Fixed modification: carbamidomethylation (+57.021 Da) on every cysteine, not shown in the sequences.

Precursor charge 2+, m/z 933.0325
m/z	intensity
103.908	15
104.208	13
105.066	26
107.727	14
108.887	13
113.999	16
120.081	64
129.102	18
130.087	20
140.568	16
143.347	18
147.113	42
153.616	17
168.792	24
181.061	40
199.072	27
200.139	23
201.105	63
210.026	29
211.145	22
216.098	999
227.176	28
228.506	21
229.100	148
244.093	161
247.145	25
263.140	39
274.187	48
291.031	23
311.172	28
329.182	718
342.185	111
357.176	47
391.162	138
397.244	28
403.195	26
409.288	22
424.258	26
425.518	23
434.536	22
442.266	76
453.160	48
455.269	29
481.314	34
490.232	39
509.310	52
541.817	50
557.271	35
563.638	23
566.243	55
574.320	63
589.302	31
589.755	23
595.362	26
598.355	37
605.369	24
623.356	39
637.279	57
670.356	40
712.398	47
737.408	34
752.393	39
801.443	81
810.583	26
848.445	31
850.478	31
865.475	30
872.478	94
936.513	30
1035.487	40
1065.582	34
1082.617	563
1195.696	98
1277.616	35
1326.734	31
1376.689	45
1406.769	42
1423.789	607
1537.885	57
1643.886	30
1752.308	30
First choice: SQILPMLPLANINELAK
Probability: 0.99
Also possible: n/a
Modified residues: none
Calculated monoisotopic mass: 1864.0492 Da
Error: +0.7 ppm
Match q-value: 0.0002
Neutral mass: 1864.050 Da
Ions assigned: y1-H2O at 129.102, y1-NH3 at 130.087, y1 at 147.113, b2-NH3 at 199.072, y2-H2O at 200.139, internal PM-CO at 201.105, internal LP at 211.145, b2 at 216.098, internal IL at 227.176, internal PM at 229.100, internal NE at 244.093, b3-H2O at 311.172, b3 at 329.182, internal LPM at 342.185, internal INE at 357.176, b4-H2O at 424.258, b4 at 442.266, internal ILPM at 455.269, internal PLANI at 509.310, y10++ at 541.817, y5 at 574.320, y11++ at 598.355, internal PMLPLA at 623.356, b6 at 670.356, y13++ at 712.398, y7 at 801.443, y8 at 872.478, y10-NH3 at 1065.582, y10 at 1082.617, y11 at 1195.696, y12 at 1326.734, y13-NH3 at 1406.769, y13 at 1423.789

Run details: Taxon: Prevotella intermedia ATCC 25611 = DSM 20706. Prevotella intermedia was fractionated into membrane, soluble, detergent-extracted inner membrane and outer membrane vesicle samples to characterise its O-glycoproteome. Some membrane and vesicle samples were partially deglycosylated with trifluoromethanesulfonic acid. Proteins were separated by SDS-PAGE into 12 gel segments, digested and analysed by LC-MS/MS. Conditions of this sample: strain: ATCC 25611. The digestion used trypsin. Mass spectrometer: Orbitrap Fusion Lumos.